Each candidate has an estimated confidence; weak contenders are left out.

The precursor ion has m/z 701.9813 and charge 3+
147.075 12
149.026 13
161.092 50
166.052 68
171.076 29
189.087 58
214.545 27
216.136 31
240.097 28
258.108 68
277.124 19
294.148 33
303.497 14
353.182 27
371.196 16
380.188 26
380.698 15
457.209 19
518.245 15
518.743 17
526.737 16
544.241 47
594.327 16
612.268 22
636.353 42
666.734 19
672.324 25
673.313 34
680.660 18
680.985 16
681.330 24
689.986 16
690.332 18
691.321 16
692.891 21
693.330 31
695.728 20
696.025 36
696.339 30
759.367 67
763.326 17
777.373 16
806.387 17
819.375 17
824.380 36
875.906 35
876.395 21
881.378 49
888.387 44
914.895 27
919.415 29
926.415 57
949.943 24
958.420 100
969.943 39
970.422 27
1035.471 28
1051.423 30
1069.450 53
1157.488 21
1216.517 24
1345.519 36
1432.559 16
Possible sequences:
1. STSYNRGDSTFESKSYKM[Oxidation] (prob. 99%)
Molecular formula: C88H134N24O34S | Matched intensity: 61% | Bond coverage: 11 of 17 | Protein's organism: Homo sapiens | Precursor neutral mass: 2102.922 Da | Residues the ladder does not order: S1-T2, Y4-D8, S9-T10
Peak annotations:
161.09  a2+
166.05  y1+
171.08  b2-H2O+
189.09  b2+
216.14  internal-SK
258.11  b3-H2O+
277.12  y2-NH3+
294.15  y2+
380.19  y6++
457.21  y3+
518.25  y8++
518.74  y8++ 13C
544.24  y4+
612.27  y10++
672.32  y5+
691.32  b6-H2O+
759.37  y6+
824.38  b15++
881.38  b8+
888.39  y7+
914.90  y15++
926.42  y16-CH4SO++
958.42  y16++
969.94  b17++
1035.47  y8+
1051.42  b10-H2O+
1069.45  b10+
1216.52  b11+
1345.52  b12+
1432.56  b13+

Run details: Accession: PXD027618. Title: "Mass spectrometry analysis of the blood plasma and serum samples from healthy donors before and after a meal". The sample was obtained from Homo sapiens. Experimental condition: material: blood serum; clinical group: healthy; extract: endogenous peptides (below 10 kDa ultrafiltrate, C18 desalted). No digest: the peptides were measured without adding a protease. Spectra were acquired on Q Exactive HF.